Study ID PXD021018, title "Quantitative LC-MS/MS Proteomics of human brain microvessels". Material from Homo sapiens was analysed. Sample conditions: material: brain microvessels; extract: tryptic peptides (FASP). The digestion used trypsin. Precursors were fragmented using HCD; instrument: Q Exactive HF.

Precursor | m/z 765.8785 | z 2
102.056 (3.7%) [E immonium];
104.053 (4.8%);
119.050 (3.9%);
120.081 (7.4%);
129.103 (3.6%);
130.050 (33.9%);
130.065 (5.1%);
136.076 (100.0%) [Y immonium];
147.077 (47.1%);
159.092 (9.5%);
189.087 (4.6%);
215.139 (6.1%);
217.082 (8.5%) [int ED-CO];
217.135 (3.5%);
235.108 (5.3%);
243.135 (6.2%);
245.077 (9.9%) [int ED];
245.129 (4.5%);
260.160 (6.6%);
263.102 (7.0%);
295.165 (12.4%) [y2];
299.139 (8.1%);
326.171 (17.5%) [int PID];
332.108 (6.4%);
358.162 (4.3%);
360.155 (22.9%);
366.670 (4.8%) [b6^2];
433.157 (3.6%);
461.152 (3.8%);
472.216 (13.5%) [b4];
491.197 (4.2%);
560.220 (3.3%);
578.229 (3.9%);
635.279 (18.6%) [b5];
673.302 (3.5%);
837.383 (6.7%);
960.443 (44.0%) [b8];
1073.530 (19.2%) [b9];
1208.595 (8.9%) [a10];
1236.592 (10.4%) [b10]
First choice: RAEDYPIDLYYL (confidence 99%)
Modifications: none | Calculated monoisotopic mass: 1529.7402 Da | Protein match: Integrin beta-1 (ITGB1, P05556) | Organism: Homo sapiens | Termini: one end was not made by the enzyme | Stretches of unproven order: R1-D4, I7-D8, Y11-L12